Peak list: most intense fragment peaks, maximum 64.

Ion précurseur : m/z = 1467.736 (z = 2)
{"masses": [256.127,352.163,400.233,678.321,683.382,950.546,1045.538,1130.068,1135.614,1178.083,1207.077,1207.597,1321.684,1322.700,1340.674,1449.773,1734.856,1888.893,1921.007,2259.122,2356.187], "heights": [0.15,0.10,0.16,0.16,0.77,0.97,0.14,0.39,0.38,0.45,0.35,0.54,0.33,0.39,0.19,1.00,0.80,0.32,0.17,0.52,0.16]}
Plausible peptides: {"GPTGPIGPP(ox)GPAGQP(ox)GDKGEGGAPGLP(ox)GIAGPR": 0.35}
Assigned peaks: 256.127 is b(3); 400.233 is y(4); 683.382 is y(7); 950.546 is y(10); 1135.614 is y(13); 1178.083 is y(26)++; 1321.684 is y(15); 1449.773 is y(16); 1734.856 is y(19)

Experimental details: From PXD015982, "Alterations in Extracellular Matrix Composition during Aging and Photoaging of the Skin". Sample origin: Homo sapiens. The protein sample was treated with trypsin for digestion. Note that the instrument was LTQ Orbitrap Velos.